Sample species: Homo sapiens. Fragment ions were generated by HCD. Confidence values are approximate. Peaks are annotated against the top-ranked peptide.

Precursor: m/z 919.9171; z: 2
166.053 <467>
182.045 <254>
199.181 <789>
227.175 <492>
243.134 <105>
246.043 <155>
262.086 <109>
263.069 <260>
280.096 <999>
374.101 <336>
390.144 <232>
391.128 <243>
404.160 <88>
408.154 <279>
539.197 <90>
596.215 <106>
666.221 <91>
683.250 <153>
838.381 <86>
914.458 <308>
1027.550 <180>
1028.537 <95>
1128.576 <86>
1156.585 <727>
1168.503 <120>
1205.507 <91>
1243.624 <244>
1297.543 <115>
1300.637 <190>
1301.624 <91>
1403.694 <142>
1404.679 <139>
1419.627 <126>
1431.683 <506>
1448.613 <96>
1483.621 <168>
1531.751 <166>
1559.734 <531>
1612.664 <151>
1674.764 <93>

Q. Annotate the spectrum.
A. y1 at 166.053, y2 at 280.096, y3 at 408.154, y4 at 539.197, y5 at 596.215, y6 at 683.250, y10 at 1168.503, y11 at 1297.543, y13 at 1483.621, y14 at 1612.664, b2 at 227.175, b8 at 914.458, b9 at 1027.550, b10 at 1156.585, b11 at 1243.624, b12 at 1300.637, b13 at 1431.683, b14 at 1559.734, y2-H2O at 262.086, y2-NH3 at 263.069, y3-H2O at 390.144, y3-NH3 at 391.128, y6-NH3 at 666.221, a2 at 199.181, a14 at 1531.751, int LE at 243.134, int SGMQ at 404.160

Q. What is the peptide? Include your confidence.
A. LLEGEESRLESGMQNM(ox)
Confidence: 99%

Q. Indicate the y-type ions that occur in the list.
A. y1, y2, y3, y4, y5, y6, y10, y11, y13 and y14.

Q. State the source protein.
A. Keratin, type II cytoskeletal 8 (KRT8, P05787), residues 394 to 409.

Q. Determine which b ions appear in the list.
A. b2, b8, b9, b10, b11, b12, b13 and b14.